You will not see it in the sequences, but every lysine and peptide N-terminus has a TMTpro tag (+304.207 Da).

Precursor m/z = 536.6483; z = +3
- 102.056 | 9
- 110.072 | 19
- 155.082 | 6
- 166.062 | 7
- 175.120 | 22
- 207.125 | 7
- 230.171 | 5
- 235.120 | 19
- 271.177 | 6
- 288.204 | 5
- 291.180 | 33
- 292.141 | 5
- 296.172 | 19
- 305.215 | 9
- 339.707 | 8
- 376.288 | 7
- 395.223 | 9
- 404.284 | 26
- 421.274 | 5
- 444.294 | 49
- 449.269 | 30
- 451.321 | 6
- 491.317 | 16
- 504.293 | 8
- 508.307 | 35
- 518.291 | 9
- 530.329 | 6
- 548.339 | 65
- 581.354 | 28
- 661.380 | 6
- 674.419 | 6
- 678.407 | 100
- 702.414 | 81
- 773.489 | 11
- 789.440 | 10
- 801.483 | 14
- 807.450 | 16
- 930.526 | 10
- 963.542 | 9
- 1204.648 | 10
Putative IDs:
  VSGPGVEPHGVLR	0.99
Modifications: only the fixed ones | Chemical formula: C65[13C]7H119N19[15N]2O20 | Theoretical neutral mass: 1606.9116 Da | Matched intensity: 85% | Backbone bonds with an ion: 11 of 12 | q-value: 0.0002 | Taxon: Mus musculus | Measured neutral mass: 1606.923 Da | Stretches of unproven order: G10-V11
Assigned peaks: 678.407 (y6), 702.414 (b5), 548.339 (b3), 444.294 (y4), 291.180 (y5²⁺), 581.354 (y5), 404.284 (b1), 175.120 (y1), 235.120 (int PH), 110.072 (imm. H), 491.317 (b2), 807.450 (y7), 801.483 (b6), 773.489 (a6), 930.526 (b7), 1204.648 (y12), 789.440 (y7-H2O), 102.056 (imm. E), 305.215 (tag ion), 395.223 (y7-H2O²⁺), 963.542 (y9), 339.707 (y6²⁺), 504.293 (int PHGVL), 376.288 (a1), 207.125 (int PH-CO), 530.329 (b3-H2O), 661.380 (y6-NH3), 155.082 (int GP), 674.419 (a5), 271.177 (y2-NH3), 288.204 (y2), 292.141 (int PHG)

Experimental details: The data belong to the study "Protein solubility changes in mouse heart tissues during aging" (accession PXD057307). Source organism: Mus musculus. Digest: trypsin. Instrument: Q Exactive HF; fragmentation: HCD.